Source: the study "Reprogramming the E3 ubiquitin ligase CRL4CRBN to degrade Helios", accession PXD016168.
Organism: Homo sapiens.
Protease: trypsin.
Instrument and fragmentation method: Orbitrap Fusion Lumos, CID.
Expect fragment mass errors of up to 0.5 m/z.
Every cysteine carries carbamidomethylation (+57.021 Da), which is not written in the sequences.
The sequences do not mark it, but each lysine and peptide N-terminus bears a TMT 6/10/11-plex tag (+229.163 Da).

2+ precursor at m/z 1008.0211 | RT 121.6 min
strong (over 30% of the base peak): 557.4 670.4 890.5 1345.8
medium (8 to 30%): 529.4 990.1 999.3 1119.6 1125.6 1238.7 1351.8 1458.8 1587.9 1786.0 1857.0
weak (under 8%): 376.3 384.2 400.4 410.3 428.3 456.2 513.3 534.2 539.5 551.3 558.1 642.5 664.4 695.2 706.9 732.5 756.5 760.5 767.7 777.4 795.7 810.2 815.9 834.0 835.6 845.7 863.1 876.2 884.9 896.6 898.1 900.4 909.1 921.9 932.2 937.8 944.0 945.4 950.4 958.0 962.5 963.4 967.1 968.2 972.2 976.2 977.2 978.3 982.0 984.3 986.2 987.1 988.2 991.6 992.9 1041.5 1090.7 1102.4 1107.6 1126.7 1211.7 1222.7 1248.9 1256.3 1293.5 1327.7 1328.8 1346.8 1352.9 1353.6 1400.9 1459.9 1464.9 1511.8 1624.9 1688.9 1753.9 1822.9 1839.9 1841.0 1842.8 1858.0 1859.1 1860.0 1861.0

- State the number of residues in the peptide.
  Number of residues: 15.

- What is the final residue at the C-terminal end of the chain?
  Arginine (R).

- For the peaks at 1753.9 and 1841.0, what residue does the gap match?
  The residue matching the gap of 87.1 is serine (S), residue mass 87.0.

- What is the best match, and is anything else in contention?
  - PTEIPENDILLCESR | 99%

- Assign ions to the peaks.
  428.3,b2
529.4,a3
539.5,b3-H2O
551.3,y4
557.4,b3
642.5,a4
664.4,y5
670.4,b4
777.4,y6
890.5,y7
896.6,b6
999.3,precursor-H2O^2
1107.6,b8-H2O
1119.6,y9
1125.6,b8
1126.7,b8 isotope
1238.7,b9
1327.7,y11-H2O
1345.8,y11
1346.8,y11 isotope
1351.8,b10
1352.9,b10 isotope
1458.8,y12
1459.9,y12 isotope
1464.9,b11
1587.9,y13
1624.9,b12
1688.9,y14
1753.9,b13
1841.0,b14